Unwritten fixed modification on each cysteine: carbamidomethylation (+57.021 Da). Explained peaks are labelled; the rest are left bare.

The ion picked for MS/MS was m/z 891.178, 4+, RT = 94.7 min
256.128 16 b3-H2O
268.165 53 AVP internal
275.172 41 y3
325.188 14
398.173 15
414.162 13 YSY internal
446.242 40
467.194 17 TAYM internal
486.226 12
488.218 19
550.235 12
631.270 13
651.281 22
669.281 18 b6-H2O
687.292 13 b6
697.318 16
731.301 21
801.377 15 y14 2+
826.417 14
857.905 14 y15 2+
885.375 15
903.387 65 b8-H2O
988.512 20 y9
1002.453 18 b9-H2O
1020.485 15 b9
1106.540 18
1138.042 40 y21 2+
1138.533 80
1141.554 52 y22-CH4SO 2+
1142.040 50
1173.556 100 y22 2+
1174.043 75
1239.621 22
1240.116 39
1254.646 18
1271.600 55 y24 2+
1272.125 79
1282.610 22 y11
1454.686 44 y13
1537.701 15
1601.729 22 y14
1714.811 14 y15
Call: TATYSYYAVPVAGSSDTLLM(+15.99)TAYMTNRNEVAGK, 0.90
PTMs: oxidation on M20
Chemical formula: C155H241N39O53S2
Theoretical neutral mass: 3560.6803 Da
Explained intensity: 52%
Bond coverage: 10 of 32
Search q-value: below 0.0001
From protein: Levansucrase (ftf, P11701)
Location: 572-604
Species: Streptococcus mutans
Order not fixed by the main ion series: T1-Y6, Y7-V9, P10-V11, G13-L18, T21-A22, Y23-M24, T25-V30, A31-K33

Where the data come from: Organism: Streptococcus mutans serotype C. The sample: material: cytoplasmic membrane; medium: Terleckyj defined medium; genotype: srtA deletion. Cleavage enzyme: trypsin. The instrument was Q Exactive HF.